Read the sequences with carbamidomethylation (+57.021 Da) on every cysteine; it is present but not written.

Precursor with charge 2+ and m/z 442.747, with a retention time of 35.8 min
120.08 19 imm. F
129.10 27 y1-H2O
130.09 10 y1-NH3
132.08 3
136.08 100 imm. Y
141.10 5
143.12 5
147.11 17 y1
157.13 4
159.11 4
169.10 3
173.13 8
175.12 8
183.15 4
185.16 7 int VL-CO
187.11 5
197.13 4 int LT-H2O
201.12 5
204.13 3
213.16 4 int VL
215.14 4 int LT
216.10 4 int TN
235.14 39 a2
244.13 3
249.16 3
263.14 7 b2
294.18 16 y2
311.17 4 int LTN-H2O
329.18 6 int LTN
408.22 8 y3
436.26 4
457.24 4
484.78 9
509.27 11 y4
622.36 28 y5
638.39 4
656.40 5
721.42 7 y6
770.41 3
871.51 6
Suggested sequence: YVLTNFK (99%)
Elemental formula: C43H65N9O11
Calculated mass: 883.4804 Da
Explained intensity: 76%
Backbone bonds with an ion: 6 of 6
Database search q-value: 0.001
Observed mass: 883.479 Da
Order not fixed by the main ion series: none

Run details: Conditions of this sample: organism: Metallosphaera javensis; material: whole cells; treatment: none (host monoculture). Digestion protease: trypsin. MS2 spectra: HCD, acquired on Orbitrap Exploris 480.